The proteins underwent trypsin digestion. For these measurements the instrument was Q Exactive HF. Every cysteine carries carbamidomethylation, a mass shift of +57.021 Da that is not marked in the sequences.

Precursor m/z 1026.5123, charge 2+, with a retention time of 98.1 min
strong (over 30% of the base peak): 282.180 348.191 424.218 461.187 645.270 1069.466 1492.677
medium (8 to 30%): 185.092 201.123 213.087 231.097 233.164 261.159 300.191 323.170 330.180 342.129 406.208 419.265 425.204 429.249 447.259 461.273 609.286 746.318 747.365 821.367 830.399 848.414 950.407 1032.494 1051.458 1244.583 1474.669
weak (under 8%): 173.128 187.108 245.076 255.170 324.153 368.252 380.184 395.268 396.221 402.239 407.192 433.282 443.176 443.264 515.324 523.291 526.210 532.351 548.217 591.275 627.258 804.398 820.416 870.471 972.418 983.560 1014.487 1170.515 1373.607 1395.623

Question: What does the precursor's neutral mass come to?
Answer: Take the m/z, subtract 1.00728, multiply what remains by 2, and you get 2051.010 Da.

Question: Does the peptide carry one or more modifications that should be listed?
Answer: No modifications to list.

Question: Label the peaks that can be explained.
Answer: [(461.187, "y4"), (548.217, "y5 +S"), (645.270, "y6 +P"), (746.318, "y7 +T"), (972.418, "y9 +PE"), (1069.466, "y10 +P"), (1170.515, "y11 +T"), (1395.623, "y13 +PQ"), (1492.677, "y14 +P"), (187.108, "b2 +VS"), (300.191, "b3 +L"), (447.259, "b4 +F"), (983.560, "b9"), (231.097, "y2-H2O"), (443.176, "y4-H2O"), (627.258, "y6-H2O"), (1051.458, "y10-H2O"), (1474.669, "y14-H2O"), (282.180, "b3-H2O"), (429.249, "b4-H2O"), (419.265, "a4"), (173.128, "int. SL-CO"), (185.092, "int. PS"), (201.123, "int. SL"), (213.087, "int. PD"), (233.164, "int. LF-CO"), (245.076, "int. DE"), (261.159, "int. LF"), (323.170, "int. PPQ"), (324.153, "int. PPE"), (330.180, "int. SLF-H2O"), (342.129, "int. PDE"), (348.191, "int. SLF"), (424.218, "int. PPQT"), (425.204, "int. TPPE"), (461.273, "int. SLFI"), (526.210, "int. PSPDE"), (609.286, "int. PPETPS")]

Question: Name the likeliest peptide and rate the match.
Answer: VSLFIPPQTPPETPSPDET
Confidence: 0.99